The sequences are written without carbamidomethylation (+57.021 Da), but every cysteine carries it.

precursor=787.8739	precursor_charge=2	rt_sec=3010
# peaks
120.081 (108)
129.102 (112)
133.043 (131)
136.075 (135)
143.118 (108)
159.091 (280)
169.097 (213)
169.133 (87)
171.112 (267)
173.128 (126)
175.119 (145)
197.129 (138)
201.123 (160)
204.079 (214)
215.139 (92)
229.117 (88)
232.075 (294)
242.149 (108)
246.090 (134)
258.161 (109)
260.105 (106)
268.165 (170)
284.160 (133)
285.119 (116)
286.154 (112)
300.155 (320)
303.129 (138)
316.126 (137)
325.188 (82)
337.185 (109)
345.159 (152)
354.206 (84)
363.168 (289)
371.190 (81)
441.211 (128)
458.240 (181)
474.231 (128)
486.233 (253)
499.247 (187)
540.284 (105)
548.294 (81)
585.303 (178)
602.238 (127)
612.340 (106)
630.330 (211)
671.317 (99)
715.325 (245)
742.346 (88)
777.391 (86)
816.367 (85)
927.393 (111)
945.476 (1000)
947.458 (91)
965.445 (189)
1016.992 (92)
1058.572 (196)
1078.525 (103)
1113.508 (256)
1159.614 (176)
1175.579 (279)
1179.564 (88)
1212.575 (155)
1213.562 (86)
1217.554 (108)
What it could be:
1. AGDKDDITEPAVCAL (confidence 0.85)
PTMs: only the fixed ones; Elemental formula: C65H107N17O26S; Precursor mass error: +2.4 ppm; Explained intensity: 17%; Bond coverage: 6 of 14; From protein: Junction plakoglobin (JUP, P14923); Protein positions: 445-459; Taxon: Homo sapiens; Stretches of unproven order: A1-D6, P10-A11, C13-L15
Peak assignments: imm. C(cam) at 133.043; y3-H2O at 345.159; y3 at 363.168; b6 at 602.238; y6 at 630.330; b7 at 715.325; b8 at 816.367; b9-H2O at 927.393; b11 at 1113.508; b12 at 1212.575

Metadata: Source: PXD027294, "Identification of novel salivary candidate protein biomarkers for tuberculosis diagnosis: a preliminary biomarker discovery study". Species: Homo sapiens. Experimental condition: material: saliva. Peptides were generated by digestion with trypsin. MS/MS on Q Exactive, fragmentation by HCD.